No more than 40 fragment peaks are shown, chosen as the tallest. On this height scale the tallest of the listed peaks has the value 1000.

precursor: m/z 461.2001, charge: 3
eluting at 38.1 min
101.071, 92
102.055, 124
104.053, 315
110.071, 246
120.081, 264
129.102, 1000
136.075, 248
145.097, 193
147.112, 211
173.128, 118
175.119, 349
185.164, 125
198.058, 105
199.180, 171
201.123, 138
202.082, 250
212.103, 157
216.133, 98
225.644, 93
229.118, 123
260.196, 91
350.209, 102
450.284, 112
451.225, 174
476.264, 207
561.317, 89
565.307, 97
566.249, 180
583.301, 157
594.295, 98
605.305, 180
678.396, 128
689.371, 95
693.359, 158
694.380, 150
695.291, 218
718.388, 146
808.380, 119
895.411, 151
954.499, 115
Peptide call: MM[Oxidation]AHSLEDFER
Match confidence: tentative, 55%
Could also be: M[Oxidation]MAHSLEDFER (tentative, 45%)
The peaks do not settle the modification site.
Protein: 3-hydroxyacyl-CoA dehydrogenase type-2 (100114736, A0A7M7G9I7)
Explained peaks for the leading candidate: 175.119 y1 | 104.053 M immonium | 120.081 F immonium | 110.071 H immonium | 695.291 y5 | 566.249 y4 | 451.225 y3 | 895.411 y7 | 102.055 E immonium | 808.380 y6

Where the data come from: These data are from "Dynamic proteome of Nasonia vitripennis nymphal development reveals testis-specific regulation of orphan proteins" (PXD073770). The biological material was derived from Nasonia vitripennis. The sample was digested using trypsin. Instrument = Q Exactive HF.